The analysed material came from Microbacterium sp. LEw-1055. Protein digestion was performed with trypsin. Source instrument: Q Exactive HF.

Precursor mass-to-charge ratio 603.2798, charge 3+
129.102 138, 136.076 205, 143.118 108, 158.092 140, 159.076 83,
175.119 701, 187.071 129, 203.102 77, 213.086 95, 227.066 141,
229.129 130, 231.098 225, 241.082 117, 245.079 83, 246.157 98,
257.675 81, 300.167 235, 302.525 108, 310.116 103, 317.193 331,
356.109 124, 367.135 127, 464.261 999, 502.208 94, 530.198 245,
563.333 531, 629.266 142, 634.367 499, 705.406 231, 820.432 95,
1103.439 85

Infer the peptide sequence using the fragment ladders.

Converting the precursor at m/z 603.2798 (3+) to neutral mass gives 1806.818 Da.

In the y series, reading runs from the C-terminus and begins at water plus a proton (19.018):
y1 175.119: +156.101 = R
y2 246.157: +71.038 = A
y3 317.193: +71.036 = A
y4 464.261: +147.068 = F
y5 563.333: +99.072 = V
y6 634.367: +71.034 = A
y7 705.406: +71.039 = A
y8 820.432: +115.026 = D
Mass difference, last y ion to MH+: 987.39 = a gap that this step does not resolve

b ladder, starting at 1.007 for a proton, read from the N-terminus:
b 310.116: +309.109 = a gap that this step does not resolve
b 367.135: +57.019 = G
b 530.198: +163.063 = Y
b 629.266: +99.068 = V
b 1103.439: +474.173 = a gap that this step does not resolve

The complement of y 820.432 lies 359.13 from b 629.266: a gap that this step does not resolve

Sequence with mass gaps: <309.109>GYV<359.13>DAAVFAAR.

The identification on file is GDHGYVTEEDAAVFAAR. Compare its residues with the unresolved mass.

GDH weighs 309.107, for the gap of 309.109.
TEE weighs 359.133, for the gap of 359.13.
Calculated mass 1806.817 Da; observed 1806.818 Da.

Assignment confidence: 99%
Annotation: y1 = 175.12; y2 = 246.16; y3 = 317.19; y4 = 464.26; y5 = 563.33; y6 = 634.37; y7 = 705.41; y8 = 820.43; b3 = 310.12; b4 = 367.14; b5 = 530.20; b6 = 629.27; b10 = 1103.44; y1-NH3 = 158.09; y2-NH3 = 229.13; y3-NH3 = 300.17; a5 = 502.21; internal-DA-CO = 159.08; internal-DA = 187.07; internal-TE-CO = 203.10; internal-TE-H2O = 213.09; internal-ED-H2O = 227.07; internal-TE = 231.10; internal-ED = 245.08; Imm-Y = 136.08